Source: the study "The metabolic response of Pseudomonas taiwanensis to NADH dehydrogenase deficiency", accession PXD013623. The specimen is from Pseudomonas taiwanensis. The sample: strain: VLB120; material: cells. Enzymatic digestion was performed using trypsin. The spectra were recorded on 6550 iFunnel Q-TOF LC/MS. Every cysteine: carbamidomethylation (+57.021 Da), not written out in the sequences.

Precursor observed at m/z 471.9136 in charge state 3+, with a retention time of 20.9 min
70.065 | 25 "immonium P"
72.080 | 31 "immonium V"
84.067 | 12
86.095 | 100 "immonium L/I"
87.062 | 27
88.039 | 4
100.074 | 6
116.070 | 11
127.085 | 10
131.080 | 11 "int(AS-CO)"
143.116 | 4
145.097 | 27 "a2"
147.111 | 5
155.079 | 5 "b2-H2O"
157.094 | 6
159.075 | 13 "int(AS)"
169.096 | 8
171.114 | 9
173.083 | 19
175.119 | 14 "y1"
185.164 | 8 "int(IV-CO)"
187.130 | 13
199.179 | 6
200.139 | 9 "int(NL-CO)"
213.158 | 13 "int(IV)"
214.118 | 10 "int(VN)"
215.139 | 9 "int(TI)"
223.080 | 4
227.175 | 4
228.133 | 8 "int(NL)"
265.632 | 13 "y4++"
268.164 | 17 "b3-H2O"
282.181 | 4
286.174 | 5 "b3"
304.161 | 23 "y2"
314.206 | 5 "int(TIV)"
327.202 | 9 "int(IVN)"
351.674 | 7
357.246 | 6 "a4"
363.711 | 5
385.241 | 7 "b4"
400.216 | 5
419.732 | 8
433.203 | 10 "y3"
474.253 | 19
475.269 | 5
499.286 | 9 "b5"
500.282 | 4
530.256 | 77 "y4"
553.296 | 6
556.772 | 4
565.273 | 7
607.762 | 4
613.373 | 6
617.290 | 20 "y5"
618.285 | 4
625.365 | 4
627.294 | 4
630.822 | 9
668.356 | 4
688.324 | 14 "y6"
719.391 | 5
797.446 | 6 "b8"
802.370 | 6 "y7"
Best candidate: ATIVNLNASPEER
Certainty: secure, 99%
Competing matches: none in contention
Modified residues: none
Calculated mass: 1412.7260 Da
Error: -4.9 ppm
Explained intensity: 66%
Bonds covered: 10 of 12
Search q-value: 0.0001
Species: Pseudomonas taiwanensis
Residues whose order the peaks leave open: A1-I3